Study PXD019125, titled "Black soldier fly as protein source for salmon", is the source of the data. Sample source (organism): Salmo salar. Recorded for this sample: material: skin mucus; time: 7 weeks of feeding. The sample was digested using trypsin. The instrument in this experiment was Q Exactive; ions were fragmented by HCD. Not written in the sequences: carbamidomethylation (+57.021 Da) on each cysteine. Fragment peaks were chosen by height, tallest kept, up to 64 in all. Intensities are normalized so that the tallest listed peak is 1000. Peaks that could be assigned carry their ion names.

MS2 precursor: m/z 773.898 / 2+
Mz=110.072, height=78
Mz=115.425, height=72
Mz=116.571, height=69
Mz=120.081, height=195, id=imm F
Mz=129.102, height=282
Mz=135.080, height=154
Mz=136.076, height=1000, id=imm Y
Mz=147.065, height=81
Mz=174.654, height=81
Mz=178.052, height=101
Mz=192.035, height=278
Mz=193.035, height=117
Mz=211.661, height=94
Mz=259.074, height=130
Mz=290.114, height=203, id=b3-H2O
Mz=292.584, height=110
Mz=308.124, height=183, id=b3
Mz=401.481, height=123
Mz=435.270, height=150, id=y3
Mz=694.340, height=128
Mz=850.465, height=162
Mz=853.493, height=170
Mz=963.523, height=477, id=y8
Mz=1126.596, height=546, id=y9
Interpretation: GSYIYNSLVDFIR
ID confidence: strong, 90%
Formula: C72H107N17O21 | Calculated monoisotopic mass: 1545.7827 Da | Intensity explained: 55% | Bonds covered: 4 of 12 | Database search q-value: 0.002 | Neutral mass: 1545.781 Da | Order not shown by the fragments: G1-Y3, N6-D10, F11-R13